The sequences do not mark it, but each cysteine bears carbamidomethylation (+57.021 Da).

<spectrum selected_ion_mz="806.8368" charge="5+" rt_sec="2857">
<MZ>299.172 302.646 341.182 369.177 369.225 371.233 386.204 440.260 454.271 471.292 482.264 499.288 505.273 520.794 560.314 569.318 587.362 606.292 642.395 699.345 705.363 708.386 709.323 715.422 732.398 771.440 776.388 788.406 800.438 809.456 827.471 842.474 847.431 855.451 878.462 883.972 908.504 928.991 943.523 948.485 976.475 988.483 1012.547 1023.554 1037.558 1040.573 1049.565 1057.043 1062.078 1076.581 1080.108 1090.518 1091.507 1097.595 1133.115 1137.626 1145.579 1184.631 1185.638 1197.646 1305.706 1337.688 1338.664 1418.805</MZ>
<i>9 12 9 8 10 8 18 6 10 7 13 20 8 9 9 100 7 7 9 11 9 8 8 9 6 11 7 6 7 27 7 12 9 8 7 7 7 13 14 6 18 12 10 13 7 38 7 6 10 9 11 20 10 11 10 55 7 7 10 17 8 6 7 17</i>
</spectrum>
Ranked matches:
1) SLANLPASITSLLHQ(+0.98)SAVIPHIEEVAAEPPTAEIERPK [possible]
2) SLANLPASITSLLHQSAVIPHIEEVAAEPPTAEIERPK as its M+1 isotope [unlikely]
Either deamidation, or the instrument picked a heavier isotope.
Observed mass: 4029.148 Da
Explained peaks for the first candidate: 299.172 [int(LAN)] | 369.177 [b4-NH3] | 386.204 [b4] | 471.292 [a5] | 482.264 [b5-NH3] | 499.288 [b5] | 520.794 [y9^2] | 560.314 [y10-H2O^2] | 569.318 [y10^2] | 606.292 [int(PHIEE)] | 642.395 [y5] | 771.440 [y6] | 842.474 [y7] | 943.523 [y8] | 1023.554 [y9-NH3] | 1037.558 [b11-H2O] | 1040.573 [y9] | 1057.043 [y19^2] | 1076.581 [b21^2] | 1137.626 [y10] | 1197.646 [b23^2] | 1418.805 [b14]

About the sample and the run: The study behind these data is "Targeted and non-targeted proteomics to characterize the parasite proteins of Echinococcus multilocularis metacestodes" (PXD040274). Sample species: Echinococcus multilocularis. Sample conditions: material: metacestode vesicle tissue; method: nanoLC C18, Q Exactive, data-dependent label-free. Peptides were generated by digestion with trypsin. The method of fragmentation was HCD.